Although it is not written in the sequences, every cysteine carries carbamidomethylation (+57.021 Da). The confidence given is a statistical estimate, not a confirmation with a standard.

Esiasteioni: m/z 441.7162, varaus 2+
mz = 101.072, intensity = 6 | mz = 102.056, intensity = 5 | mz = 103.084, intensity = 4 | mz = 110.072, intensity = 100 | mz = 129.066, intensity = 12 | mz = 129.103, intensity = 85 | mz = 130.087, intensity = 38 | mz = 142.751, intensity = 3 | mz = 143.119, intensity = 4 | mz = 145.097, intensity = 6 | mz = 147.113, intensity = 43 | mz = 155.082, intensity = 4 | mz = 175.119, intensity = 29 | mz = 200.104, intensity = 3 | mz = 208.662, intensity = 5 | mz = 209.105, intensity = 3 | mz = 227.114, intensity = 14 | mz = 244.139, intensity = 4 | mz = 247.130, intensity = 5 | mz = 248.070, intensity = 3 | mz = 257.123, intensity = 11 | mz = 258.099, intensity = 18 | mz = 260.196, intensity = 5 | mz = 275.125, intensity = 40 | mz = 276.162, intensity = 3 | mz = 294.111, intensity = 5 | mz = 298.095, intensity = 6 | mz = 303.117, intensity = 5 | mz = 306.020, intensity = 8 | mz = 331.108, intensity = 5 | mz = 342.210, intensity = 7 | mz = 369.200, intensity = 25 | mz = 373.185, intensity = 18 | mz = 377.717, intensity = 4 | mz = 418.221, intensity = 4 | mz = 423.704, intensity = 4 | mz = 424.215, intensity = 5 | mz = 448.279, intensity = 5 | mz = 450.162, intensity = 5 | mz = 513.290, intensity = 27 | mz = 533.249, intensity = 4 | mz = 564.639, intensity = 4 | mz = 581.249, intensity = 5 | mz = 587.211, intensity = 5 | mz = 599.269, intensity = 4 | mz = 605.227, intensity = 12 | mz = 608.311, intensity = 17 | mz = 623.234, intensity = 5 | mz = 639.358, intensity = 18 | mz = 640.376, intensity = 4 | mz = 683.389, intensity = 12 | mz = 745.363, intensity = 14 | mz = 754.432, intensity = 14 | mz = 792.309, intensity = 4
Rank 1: HHCSTLK, confident, 99%
Modifications: only the fixed ones
Elemental formula: C36H59N13O11S
Calculated monoisotopic mass: 881.4178 Da
Explained intensity: 56%
Bond coverage: 5 of 6
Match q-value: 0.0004
From protein: Aldehyde oxidase (AOX1, Q06278)
Location: 560-566
Neutral mass: 881.418 Da
Order taken from the database: S4-T5
Peak identities: [(110.072, "imm. H"), (129.103, "y1-H2O"), (130.087, "y1-NH3"), (147.113, "y1"), (247.130, "a2"), (248.070, "internal-CS"), (260.196, "y2"), (275.125, "b2"), (298.095, "internal-HC"), (303.117, "b5-H2O++"), (373.185, "y6++"), (448.279, "y4"), (605.227, "b5-H2O"), (608.311, "y5"), (623.234, "b5"), (745.363, "y6")]

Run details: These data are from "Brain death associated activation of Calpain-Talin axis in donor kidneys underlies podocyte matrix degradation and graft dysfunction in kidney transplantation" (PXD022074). The biological source of the sample is Homo sapiens. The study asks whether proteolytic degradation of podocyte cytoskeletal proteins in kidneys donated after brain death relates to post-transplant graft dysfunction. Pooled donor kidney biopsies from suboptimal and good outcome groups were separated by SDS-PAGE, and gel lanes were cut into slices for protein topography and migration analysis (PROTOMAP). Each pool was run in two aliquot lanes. Digest: trypsin. Instrument | Q Exactive HF.